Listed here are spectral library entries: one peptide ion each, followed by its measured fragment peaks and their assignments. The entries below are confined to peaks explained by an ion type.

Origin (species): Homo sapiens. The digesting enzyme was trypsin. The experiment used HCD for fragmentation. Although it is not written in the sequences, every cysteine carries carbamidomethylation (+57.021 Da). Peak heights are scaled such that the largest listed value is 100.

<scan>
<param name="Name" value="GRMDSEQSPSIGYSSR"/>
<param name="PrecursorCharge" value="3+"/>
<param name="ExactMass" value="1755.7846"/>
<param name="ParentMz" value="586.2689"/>
<mz>101.0714 102.0554 136.0759 157.0974 167.0815 175.1193 185.0923 338.6394 349.1833 393.6624 402.6675 433.7219 437.1797 437.6731 446.1860 460.1985 512.2471 529.2182 547.2302 569.2680 648.2784 658.2625 676.2729 682.3513 769.3831 776.3381 804.3293 848.4308 863.3685 866.4379 873.3514 874.3429 891.3625 953.4711 1057.4330 1075.4453</mz>
<intensity>17 9 13 18 11 20 26 6 11 7 6 25 8 6 6 18 20 7 14 100 4 3 35 33 45 7 33 4 24 76 13 7 33 17 9 9</intensity>
<label>"imm(Q)" "imm(E)" "imm(Y)" "int(SP-CO)" "int(SP-H2O)" "y1" "int(SP)" "b6(2+)" "y3" "b7-H2O(2+)" "b7(2+)" "y8(2+)" "b8-H2O(2+)" "b8-NH3(2+)" "b8(2+)" "b4" "y4" "b5-H2O" "b5" "y5" "a6" "b6-H2O" "b6" "y6" "y7" "a7" "b7" "y8-H2O" "a8" "y8" "b8-H2O" "b8-NH3" "b8" "y9" "b10-H2O" "b10"</label>
</scan>
Assignment confidence: almost certain, 99%